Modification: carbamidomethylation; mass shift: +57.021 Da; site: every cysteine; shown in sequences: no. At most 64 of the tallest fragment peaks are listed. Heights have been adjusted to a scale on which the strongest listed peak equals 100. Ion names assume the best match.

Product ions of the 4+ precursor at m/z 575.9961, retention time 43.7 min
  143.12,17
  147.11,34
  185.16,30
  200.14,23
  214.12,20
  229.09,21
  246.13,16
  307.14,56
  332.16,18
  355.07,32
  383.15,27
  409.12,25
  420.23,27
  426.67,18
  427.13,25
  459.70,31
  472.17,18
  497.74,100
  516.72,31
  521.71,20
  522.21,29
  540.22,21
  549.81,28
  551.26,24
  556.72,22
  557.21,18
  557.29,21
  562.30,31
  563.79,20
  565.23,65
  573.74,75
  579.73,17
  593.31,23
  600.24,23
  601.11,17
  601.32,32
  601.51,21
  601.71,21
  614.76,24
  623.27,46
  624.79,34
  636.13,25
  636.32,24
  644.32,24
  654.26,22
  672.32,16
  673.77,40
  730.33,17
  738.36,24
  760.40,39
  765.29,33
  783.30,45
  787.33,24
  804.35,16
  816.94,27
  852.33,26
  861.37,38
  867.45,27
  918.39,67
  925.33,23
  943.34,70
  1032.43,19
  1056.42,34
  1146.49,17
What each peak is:
| m/z | ion |
|---|---|
| 147.11 | y1 |
| 214.12 | internal VN |
| 229.09 | internal NN |
| 307.14 | y2 |
| 383.15 | b6-H2O++ |
| 409.12 | b3-H2O |
| 420.23 | y3 |
| 427.13 | b3 |
| 459.70 | y8++ |
| 472.17 | b7++ |
| 516.72 | y9++ |
| 522.21 | b4-H2O |
| 540.22 | b4 |
| 557.29 | y4 |
| 565.23 | y10-NH3++ |
| 573.74 | y10++ |
| 614.76 | y11-NH3++ |
| 623.27 | y11++ |
| 644.32 | y5 |
| 654.26 | b5 |
| 765.29 | b6-H2O |
| 783.30 | b6 |
| 804.35 | y6 |
| 861.37 | y7 |
| 918.39 | y8 |
| 925.33 | b7-H2O |
| 943.34 | b7 |
| 1032.43 | y9 |
| 1056.42 | b8 |
| 1146.49 | y10 |
Top hit: ECHINECLVNNGGCSHICK, near certain
Formula: C90H145N31O32S4
Theoretical neutral mass: 2299.9555 Da
Backbone bonds with an ion: 16 of 18
Organism: Homo sapiens
Order not shown by the fragments: E1-H3

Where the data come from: Sample: Homo sapiens. Conditions of this sample: strain: NB4; material: cells; medium: RPMI-1640; method: label-free nanoLC-MS/MS, Q Exactive, Top10 HCD. Proteolysis was carried out with trypsin. How were the ions fragmented? By HCD.